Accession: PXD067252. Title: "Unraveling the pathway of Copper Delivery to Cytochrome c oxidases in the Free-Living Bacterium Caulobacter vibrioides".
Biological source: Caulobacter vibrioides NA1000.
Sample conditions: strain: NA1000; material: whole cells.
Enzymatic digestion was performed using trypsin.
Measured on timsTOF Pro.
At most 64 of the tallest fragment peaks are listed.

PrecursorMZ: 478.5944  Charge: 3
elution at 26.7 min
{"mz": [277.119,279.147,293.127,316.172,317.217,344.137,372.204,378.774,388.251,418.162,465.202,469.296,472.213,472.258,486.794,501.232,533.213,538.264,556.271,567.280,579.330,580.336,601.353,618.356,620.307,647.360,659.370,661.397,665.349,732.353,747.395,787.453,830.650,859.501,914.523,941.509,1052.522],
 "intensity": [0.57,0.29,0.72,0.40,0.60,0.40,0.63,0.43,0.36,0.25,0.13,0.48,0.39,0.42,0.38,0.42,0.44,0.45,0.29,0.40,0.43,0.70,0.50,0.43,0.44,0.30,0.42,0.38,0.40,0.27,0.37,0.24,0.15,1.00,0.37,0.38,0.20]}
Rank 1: FEDAIAKGDVAVAK (strong)
Calculated mass: 1432.7562 Da | Mass error: +3.6 ppm | Bonds covered: 5 of 13 | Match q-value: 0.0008 | From protein: Small ribosomal subunit protein bS20 (rpsT, B8GWW4) | Residues: 35-48 | Organism: Caulobacter vibrioides | Neutral mass: 1432.761 Da | Order not fixed by the main ion series: F1-E2, D3-A6, G8-V10, V12-K14
What each peak is: 317.22 [y3], 277.12 [b2], 579.33 [y12++], 659.37 [y7], 388.25 [y4], 787.45 [y8]